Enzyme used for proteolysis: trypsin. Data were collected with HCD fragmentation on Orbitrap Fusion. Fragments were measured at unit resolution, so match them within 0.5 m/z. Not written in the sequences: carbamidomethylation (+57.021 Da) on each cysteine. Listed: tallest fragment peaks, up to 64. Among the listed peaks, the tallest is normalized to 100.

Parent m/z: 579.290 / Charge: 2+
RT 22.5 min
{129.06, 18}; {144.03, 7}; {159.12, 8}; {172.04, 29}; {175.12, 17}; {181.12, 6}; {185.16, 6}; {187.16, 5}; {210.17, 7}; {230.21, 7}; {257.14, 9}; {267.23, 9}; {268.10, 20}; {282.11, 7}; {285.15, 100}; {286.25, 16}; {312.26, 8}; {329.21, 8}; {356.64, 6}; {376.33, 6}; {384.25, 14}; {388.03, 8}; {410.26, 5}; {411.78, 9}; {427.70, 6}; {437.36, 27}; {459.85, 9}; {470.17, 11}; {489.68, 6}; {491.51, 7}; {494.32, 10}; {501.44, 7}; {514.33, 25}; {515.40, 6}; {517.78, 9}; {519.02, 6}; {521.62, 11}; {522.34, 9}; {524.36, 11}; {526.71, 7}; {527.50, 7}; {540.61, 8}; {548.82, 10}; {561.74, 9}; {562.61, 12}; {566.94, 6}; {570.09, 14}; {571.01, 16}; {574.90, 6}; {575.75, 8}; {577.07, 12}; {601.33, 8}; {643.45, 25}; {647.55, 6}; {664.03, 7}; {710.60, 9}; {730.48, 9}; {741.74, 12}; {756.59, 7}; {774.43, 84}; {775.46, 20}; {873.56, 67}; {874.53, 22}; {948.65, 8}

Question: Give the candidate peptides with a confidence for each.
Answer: NGLVMETTHR (0.99)

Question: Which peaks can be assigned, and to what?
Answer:
144.03  a2
172.04  b2
175.12  y1
257.14  a3
267.23  b3-H2O
268.10  b3-NH3
285.15  b3
312.26  y2
384.25  b4
437.36  y7 2+
514.33  y4
522.34  y9 2+
643.45  y5
774.43  y6
775.46  y6 13C
873.56  y7
874.53  y7 13C

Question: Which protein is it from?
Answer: Phosphatidylserine decarboxylase proenzyme (psd, A0AAX3WEI2), residues 144 to 153.

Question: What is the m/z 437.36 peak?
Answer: Identity of m/z 437.36: y7 2+ - the last 7 residues (VMETTHR), charge 2+.